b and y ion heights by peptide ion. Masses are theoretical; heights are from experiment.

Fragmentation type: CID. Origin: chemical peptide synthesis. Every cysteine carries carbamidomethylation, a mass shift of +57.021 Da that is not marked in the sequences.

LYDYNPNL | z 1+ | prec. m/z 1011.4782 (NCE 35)
343.198 380 y3
392.182 120 b3
457.241 210 y4
555.245 40 b4
620.304 40 y5
669.288 999 b5
735.331 60 y6
766.341 100 b6
880.384 190 b7
898.394 20 y7

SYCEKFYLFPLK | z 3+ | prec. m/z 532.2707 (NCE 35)
251.103 60 b2
252.663 10 y4²⁺
357.250 60 y3
390.736 40 y6²⁺
408.173 10 b6²⁺
411.133 10 b3
464.271 20 y7²⁺
489.705 40 b7²⁺
504.318 130 y4
546.247 10 b8²⁺
592.839 50 y9²⁺
617.402 120 y5
619.781 10 b9²⁺
668.271 20 b5
672.855 999 y10²⁺
754.386 30 y11²⁺
780.465 50 y6
815.339 40 b6
927.534 10 y7
978.403 20 b7

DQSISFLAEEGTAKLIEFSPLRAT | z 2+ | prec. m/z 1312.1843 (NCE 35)
460.288 20 y4
531.241 30 b5
557.341 190 y5
644.373 250 y6
678.309 30 b6
739.362 10 b14²⁺
752.430 10 y14²⁺
791.393 519 b7
816.951 40 y15²⁺
862.430 40 b8
881.473 20 y16²⁺
916.991 40 y17²⁺
920.484 649 y8
973.533 180 y18²⁺
990.502 10 b18²⁺
991.473 40 b9
1033.568 519 y9
1047.068 170 y19²⁺
1082.544 10 b20²⁺
1090.583 410 y20²⁺
1120.516 50 b10
1139.086 20 b21²⁺
1146.652 769 y10
1177.537 20 b11
1190.642 250 y22²⁺
1217.137 160 b22²⁺
1252.655 160 b23²⁺
1254.671 999 y23²⁺
1274.747 430 y11
1278.585 20 b12
1345.784 290 y12
1349.622 40 b13
1446.832 160 y13
1477.717 10 b14
1503.853 789 y14
1590.801 170 b15
1632.896 450 y15
1703.885 170 b16
1761.938 370 y16
1832.928 589 b17
1946.059 180 y18
1979.996 30 b18

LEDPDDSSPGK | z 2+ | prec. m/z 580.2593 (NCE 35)
243.134 300 b2
301.187 80 y3
358.161 310 b3
388.219 40 y4
401.682 30 y8²⁺
459.196 280 y9²⁺
475.251 80 y5
523.717 20 y10²⁺
570.241 50 b5
590.278 20 y6
685.268 70 b6
705.305 30 y7
772.300 30 b7
802.358 659 y8
859.332 90 b8
917.385 999 y9
1046.427 40 y10

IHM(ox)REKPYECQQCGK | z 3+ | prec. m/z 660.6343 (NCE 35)
204.134 55 y2
251.150 278 b2
364.165 166 y3
398.186 111 b3
406.216 222 b6²⁺
454.742 55 b7²⁺
492.223 55 y4
536.713 166 y8²⁺
585.239 999 y9²⁺
600.795 333 b9²⁺
620.282 166 y5
649.287 888 y10²⁺
683.329 166 b5
713.808 55 y11²⁺
780.313 444 y6
791.859 111 y12²⁺
808.869 111 b12²⁺
811.424 444 b6
865.376 389 y13²⁺
888.884 166 b13²⁺
908.477 111 b7
909.355 333 y7
917.395 166 b14²⁺
933.906 222 y14²⁺
1072.419 111 y8
1169.471 222 y9

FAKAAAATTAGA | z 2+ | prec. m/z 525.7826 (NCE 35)
218.114 130 y3
219.113 60 b2
316.182 10 b7²⁺
319.161 190 y4
347.208 100 b3
366.706 50 b8²⁺
416.730 140 y10²⁺
417.229 200 b9²⁺
418.245 130 b4
420.209 809 y5
452.248 40 y11²⁺
452.748 410 b10²⁺
481.259 909 b11²⁺
489.282 410 b5
491.246 879 y6
560.319 340 b6
562.283 280 y7
631.356 999 b7
633.320 160 y8
704.357 90 y9
732.404 380 b8
832.452 130 y10
833.452 380 b9
903.489 170 y11
904.489 390 b10
961.510 30 b11